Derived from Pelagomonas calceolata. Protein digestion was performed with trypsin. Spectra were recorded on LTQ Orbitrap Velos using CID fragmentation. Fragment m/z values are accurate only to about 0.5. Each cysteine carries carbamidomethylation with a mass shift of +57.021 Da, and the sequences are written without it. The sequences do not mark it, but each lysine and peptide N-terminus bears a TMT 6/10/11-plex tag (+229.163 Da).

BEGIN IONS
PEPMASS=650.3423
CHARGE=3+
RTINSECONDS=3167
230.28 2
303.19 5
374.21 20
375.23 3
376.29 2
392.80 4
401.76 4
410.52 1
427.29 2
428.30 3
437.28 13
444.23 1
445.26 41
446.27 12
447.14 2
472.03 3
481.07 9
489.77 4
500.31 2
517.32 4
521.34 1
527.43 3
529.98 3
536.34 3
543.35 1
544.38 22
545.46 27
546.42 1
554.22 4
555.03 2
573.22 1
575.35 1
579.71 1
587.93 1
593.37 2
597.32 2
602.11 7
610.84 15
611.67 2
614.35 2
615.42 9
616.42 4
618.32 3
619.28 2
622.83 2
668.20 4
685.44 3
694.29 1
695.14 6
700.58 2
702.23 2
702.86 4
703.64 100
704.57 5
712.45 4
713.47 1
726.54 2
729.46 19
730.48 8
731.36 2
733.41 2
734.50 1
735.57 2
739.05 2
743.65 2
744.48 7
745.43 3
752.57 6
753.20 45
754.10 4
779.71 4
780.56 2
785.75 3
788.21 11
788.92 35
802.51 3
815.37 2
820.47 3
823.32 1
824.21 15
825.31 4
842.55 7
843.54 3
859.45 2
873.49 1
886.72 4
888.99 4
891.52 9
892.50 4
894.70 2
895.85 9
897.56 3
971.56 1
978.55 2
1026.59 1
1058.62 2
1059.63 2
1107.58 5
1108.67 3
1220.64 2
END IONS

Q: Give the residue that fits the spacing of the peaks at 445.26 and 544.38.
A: Difference 99.12, in line with valine (V) (residue mass 99.07).

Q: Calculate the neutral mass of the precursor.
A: M = (m/z − 1.00728) × 3 = 1948.005 Da.

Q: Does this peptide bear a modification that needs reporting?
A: No modifications to list.

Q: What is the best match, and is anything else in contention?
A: SSLESSASELNAVAAQR
Match confidence: very strong

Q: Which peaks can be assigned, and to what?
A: 303.19 y2 | 374.21 y3 | 445.26 y4 | 544.38 y5 | 615.42 y6 | 729.46 y7 | 842.55 y8 | 971.56 y9 | 1058.62 y10 | 529.98 y10²⁺ | 517.32 b3 | 820.47 b6 | 891.52 b7 | 978.55 b8 | 489.77 b8²⁺ | 1107.58 b9 | 1220.64 b10 | 610.84 b10²⁺ | 703.64 b12²⁺ | 753.20 b13²⁺ | 788.21 b14²⁺ | 824.21 b15²⁺ | 428.30 y4-NH3 | 712.45 y7-NH3 | 802.51 b6-H2O | 481.07 b8-H2O²⁺ | 545.46 b9-H2O²⁺ | 375.23 y3 13C | 446.27 y4 13C | 616.42 y6 13C | 713.47 y7-NH3 13C | 730.48 y7 13C | 843.54 y8 13C | 892.50 b7 13C | 1108.67 b9 13C

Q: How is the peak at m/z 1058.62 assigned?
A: The ion at m/z 1058.62 is y10, corresponding to the last 10 residues (SELNAVAAQR), charge 1+.